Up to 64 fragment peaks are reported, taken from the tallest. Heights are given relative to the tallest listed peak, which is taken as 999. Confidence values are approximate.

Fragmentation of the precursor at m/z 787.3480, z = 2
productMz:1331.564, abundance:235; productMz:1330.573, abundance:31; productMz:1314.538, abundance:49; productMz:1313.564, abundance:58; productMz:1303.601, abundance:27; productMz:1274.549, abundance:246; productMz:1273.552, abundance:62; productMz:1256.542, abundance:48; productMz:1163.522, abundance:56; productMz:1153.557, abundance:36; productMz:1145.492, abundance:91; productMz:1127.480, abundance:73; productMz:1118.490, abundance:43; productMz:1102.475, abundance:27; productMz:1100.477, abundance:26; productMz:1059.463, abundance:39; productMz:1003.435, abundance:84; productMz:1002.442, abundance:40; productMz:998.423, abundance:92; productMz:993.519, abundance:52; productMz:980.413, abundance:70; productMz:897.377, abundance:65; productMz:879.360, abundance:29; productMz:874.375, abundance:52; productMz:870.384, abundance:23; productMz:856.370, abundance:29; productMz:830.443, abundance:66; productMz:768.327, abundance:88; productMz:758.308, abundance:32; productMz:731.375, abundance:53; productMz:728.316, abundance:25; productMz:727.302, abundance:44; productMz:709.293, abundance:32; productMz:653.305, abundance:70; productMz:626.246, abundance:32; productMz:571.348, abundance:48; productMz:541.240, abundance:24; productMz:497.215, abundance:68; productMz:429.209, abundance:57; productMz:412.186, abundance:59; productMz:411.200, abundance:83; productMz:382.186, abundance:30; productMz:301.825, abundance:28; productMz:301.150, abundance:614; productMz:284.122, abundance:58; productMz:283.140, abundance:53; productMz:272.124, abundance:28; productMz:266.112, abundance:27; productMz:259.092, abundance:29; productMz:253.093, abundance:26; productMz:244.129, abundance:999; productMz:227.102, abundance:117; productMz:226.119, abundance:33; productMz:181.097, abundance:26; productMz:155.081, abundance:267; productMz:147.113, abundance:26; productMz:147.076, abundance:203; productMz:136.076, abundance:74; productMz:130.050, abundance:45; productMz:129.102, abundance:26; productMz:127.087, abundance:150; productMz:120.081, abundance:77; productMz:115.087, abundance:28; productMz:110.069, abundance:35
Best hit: VGDPFHDETFQGPQ (0.99)
Elemental formula: C70H96N18O24
Share of listed intensity explained: 69%
Bonds covered: 9 of 13
Protein's organism: Sordaria macrospora
Order taken from the database: V1-D3, P4-H6
Labelled peaks:
110.069 immonium H
120.081 immonium F
127.087 GP-CO internal
129.102 a2
130.050 y1-NH3
147.076 y1
155.081 GP internal
226.119 y2-H2O
227.102 y2-NH3
244.129 y2
253.093 HD internal
272.124 b3
283.140 y3-H2O
284.122 y3-NH3
301.150 y3
382.186 PFH internal
411.200 y4-H2O
412.186 y4-NH3
429.209 y4
497.215 DPFH internal
653.305 b6
727.302 PFHDET internal
768.327 b7
879.360 b8-H2O
897.377 b8
980.413 b9-H2O
998.423 b9
1127.480 b10-H2O
1145.492 b10
1273.552 b11
1330.573 b12

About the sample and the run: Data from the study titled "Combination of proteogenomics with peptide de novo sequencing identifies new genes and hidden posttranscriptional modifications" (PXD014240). Source organism: Sordaria macrospora. Enzymatic digestion was performed using trypsin.